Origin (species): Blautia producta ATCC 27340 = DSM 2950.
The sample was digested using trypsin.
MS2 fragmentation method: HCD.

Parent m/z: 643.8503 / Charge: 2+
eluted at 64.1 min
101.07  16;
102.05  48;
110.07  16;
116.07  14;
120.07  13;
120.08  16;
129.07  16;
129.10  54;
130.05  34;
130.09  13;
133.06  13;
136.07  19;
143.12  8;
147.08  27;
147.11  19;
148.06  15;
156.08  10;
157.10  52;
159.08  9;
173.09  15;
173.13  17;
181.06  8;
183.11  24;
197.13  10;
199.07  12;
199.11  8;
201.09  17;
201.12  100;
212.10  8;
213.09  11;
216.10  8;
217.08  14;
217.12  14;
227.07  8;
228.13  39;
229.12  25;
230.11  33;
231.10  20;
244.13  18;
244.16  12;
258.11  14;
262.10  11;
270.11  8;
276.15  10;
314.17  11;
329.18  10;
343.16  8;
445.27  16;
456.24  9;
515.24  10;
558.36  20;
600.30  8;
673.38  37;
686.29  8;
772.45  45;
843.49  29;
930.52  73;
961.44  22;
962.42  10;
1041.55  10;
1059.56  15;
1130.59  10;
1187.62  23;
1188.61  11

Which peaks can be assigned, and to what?
ion	m/z
y2-NH3	201.12
y9	930.52
a2	129.10
b2	157.10
imm. E	102.05
y7	772.45
b3	228.13
y6	673.38
y8	843.49
internal-DI	229.12
y12	1187.62
y5	558.36
y1	147.11
internal-AE	201.09
internal-GA	129.07
internal-GA-CO	101.07
y4	445.27
internal-AE-CO	173.09
y10	1059.56
internal-GAE	258.11
internal-ES	217.08
y1-NH3	130.09
internal-ES-H2O	199.07
b6	515.24
y10-H2O	1041.55
y11	1130.59
internal-DINL	456.24
internal-SA	159.08
internal-DIN	343.16

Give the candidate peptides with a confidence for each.
VGAESAVDINLAK - 0.99

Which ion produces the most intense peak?
The peak at m/z 201.12 is assigned to y2-NH3, which represents the last 2 residues (AK), charge 1+ after loss of ammonia.